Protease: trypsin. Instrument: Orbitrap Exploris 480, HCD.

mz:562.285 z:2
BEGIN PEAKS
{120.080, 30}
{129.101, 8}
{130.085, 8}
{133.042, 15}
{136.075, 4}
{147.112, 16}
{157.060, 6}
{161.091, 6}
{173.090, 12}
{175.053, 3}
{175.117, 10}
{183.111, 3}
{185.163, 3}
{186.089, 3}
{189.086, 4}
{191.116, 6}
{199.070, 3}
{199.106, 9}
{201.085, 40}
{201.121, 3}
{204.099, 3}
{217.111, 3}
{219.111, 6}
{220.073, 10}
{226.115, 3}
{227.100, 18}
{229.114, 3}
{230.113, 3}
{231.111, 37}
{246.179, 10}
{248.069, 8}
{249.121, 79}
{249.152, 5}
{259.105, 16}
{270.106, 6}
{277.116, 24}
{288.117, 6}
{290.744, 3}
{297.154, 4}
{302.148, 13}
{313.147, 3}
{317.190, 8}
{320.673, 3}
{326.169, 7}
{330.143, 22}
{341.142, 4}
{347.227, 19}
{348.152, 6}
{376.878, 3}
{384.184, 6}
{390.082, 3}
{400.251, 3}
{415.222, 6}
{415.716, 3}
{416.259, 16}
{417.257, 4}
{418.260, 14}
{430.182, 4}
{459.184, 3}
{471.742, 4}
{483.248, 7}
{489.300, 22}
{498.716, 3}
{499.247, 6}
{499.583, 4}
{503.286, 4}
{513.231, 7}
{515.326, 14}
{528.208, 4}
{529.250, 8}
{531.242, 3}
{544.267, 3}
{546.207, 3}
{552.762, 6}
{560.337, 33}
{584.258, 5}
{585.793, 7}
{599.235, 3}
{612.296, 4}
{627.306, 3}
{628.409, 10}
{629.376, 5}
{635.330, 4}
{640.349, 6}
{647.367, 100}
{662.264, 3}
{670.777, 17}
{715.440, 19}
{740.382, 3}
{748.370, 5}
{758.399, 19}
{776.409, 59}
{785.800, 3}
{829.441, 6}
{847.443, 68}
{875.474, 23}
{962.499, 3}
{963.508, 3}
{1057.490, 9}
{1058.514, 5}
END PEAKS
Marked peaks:
647.367  y7+
249.121  a2+
847.443  y9+
776.409  y8+
201.085  internal-AE
560.337  y6+
120.080  imm(F)
277.116  b2+
489.300  y5+
330.143  b3-H2O+
347.227  y3+
758.399  y8-H2O+
259.105  b2-H2O+
147.112  y1+
418.260  y4+
173.090  internal-AT
246.179  y2+
129.101  y1-H2O+
130.085  y1-NH3+
415.222  y9-H2O++
288.117  internal-AES
270.106  internal-AES-H2O
829.441  y9-H2O+
348.152  b3+
191.116  internal-FA-CO
219.111  internal-FA
230.113  internal-SAA
400.251  y4-H2O+
183.111  internal-TV-H2O
201.121  internal-TV
459.184  b4-H2O+
415.716  y9-NH3++
Ranking:
- EFAESAAATVK [0.99]
Calculated monoisotopic mass: 1122.5557 Da; Share of listed intensity explained: 59%; Bonds covered: 9 of 10; Observed mass: 1122.555 Da